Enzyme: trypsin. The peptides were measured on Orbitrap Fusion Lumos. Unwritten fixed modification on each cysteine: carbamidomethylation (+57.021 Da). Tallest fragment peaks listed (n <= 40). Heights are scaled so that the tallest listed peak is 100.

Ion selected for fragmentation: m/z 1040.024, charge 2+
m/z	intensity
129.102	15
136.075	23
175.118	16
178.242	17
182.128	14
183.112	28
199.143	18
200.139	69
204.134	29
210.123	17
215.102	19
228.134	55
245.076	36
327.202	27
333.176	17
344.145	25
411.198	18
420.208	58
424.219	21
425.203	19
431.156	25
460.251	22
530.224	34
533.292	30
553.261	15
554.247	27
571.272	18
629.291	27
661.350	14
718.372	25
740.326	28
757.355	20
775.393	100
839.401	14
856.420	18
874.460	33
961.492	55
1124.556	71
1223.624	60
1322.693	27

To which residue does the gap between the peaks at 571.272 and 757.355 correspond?
A residue mass of 186.079, that of tryptophan (W), matches the observed gap of 186.083.

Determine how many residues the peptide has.
Its length is 20 residues.

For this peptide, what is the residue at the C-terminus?
Lysine, symbol K.

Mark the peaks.
* 129.102 = y1-H2O+
* 136.075 = imm. Y
* 199.143 = internal VV
* 200.139 = a2+
* 204.134 = y2+
* 210.123 = b2-H2O+
* 215.102 = internal VD
* 228.134 = b2+
* 245.076 = internal DE
* 327.202 = b3+
* 333.176 = y3+
* 344.145 = internal VDE
* 420.208 = y4+
* 424.219 = b4-H2O+
* 425.203 = b4-NH3+
* 431.156 = internal DEW
* 530.224 = internal VDEW
* 533.292 = y5+
* 553.261 = b5-H2O+
* 554.247 = b5-NH3+
* 571.272 = b5+
* 661.350 = y7+
* 718.372 = y8+
* 740.326 = b6-NH3+
* 757.355 = b6+
* 775.393 = y9+
* 856.420 = b7+
* 874.460 = y10+
* 961.492 = y11+
* 1124.556 = y12+
* 1223.624 = y13+
* 1322.693 = y14+

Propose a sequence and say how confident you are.
QVVDEWVVYSVGGGALSEGK, probability 99%

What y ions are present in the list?
y2, y3, y4, y5, y7, y8, y9, y10, y11, y12, y13 and y14.

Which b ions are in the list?
b2, b3, b5, b6 and b7.

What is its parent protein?
L-serine dehydratase (CUB97_10140, A0A2A6ELG0), residues 97 to 116; it is shared, with other genes numbering 11.